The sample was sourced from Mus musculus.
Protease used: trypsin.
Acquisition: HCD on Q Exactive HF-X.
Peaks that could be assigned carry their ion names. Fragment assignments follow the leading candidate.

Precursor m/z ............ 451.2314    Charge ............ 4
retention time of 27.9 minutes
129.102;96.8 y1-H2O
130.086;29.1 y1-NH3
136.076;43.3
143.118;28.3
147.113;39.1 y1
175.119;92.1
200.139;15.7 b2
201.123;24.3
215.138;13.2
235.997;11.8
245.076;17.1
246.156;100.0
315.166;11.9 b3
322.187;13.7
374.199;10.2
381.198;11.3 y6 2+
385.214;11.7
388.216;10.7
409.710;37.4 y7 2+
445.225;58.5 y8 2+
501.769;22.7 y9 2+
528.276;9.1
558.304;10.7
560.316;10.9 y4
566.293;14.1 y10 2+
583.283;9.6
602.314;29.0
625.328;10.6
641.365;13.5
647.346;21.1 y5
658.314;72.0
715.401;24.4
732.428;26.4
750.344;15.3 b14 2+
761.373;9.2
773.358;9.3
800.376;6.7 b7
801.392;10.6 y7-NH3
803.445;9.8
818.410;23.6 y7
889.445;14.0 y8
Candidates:
* AKDLQDELAGNSEQRK: 0.99
Modified residues: none | Share of listed intensity explained: 42% | Backbone bonds with an ion: 11 of 15 | Protein match: Structural maintenance of chromosomes protein 3 (Smc3, Q9CW03) | Protein positions: 309-324 | Species: Mus musculus | Measured neutral mass: 1800.896 Da | Residues the ladder does not order: A1-K2, L4-D6, E13-Q14